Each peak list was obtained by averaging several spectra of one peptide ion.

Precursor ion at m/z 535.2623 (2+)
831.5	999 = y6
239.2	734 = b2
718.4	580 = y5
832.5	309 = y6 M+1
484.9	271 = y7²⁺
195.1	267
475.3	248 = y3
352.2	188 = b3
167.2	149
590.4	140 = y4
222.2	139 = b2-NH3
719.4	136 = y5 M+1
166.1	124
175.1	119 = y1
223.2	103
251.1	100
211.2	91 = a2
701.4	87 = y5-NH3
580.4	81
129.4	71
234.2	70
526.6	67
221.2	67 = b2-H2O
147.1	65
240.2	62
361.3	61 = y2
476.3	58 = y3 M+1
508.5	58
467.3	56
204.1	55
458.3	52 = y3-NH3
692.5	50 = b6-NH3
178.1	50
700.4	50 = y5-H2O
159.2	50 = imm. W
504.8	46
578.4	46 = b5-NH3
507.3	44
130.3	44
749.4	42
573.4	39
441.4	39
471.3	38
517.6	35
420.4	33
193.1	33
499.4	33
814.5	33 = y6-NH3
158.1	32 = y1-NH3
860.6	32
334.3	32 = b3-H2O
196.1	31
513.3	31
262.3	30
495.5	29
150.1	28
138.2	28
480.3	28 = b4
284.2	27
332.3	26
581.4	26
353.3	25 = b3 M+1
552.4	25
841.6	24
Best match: THIQDNWR
How sure: 99%
Other possibilities: none
Molecular formula: C46H68N16O14
Protein match: Catalase isozyme 2 (CAT2, P12365)
Organism: Zea mays

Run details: The sample was obtained from Zea mays. Fragmentation = HCD. Low-resolution MS/MS; allow 0.5 m/z on fragment masses.